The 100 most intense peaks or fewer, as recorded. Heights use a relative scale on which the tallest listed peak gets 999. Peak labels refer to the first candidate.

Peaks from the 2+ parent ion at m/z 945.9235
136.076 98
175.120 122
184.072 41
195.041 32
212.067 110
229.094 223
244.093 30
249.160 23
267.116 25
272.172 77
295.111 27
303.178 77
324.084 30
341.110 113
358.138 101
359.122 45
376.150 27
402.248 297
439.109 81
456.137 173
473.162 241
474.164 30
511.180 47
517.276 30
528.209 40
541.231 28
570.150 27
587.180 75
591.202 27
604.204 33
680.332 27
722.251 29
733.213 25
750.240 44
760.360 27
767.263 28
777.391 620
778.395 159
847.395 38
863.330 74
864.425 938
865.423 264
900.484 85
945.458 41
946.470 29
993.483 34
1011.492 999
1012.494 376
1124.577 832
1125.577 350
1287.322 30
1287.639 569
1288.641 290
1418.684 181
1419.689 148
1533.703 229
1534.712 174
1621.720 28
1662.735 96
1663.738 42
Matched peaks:
175.12 y1
303.18 y2
402.25 y3
517.28 y4
680.33 y5
777.39 y6
864.43 y7
1011.49 y8
1124.58 y9
1287.64 y10
1418.68 y11
1533.70 y12
1662.74 y13
229.09 b2
358.14 b3
473.16 b4
604.20 b5
767.26 b6
760.36 y6-NH3
847.40 y7-NH3
993.48 y8-H2O
212.07 b2-NH3
341.11 b3-NH3
456.14 b4-NH3
587.18 b5-NH3
750.24 b6-NH3
863.33 b7-NH3
244.09 internal NE
267.12 internal MY-CO
295.11 internal MY
359.12 internal NED
376.15 internal PYD
136.08 imm. Y
474.16 b4 iso1
778.40 y6 iso1
865.42 y7 iso1
1012.49 y8 iso1
1125.58 y9 iso1
1288.64 y10 iso1
1419.69 y11 iso1
1534.71 y12 iso1
1663.74 y13 iso1
Possible peptides:
#1 NNEDMYLFSPYDVQR | 0.99
Modifications: none
Monoisotopic mass: 1889.8254 Da
Error: +3.7 ppm
Bonds covered: 13 of 14
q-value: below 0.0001
Protein: Ribonucleoside-diphosphate reductase (nrdE, Q577C8)
Organism: Brucella abortus
Residues the ladder does not order: none

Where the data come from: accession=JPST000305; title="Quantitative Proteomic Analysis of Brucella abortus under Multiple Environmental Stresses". Source organism: Brucella abortus. Conditions of this sample: strain: 104-M; material: cells. Proteolytic enzyme: trypsin. The measurements were made on Q Exactive.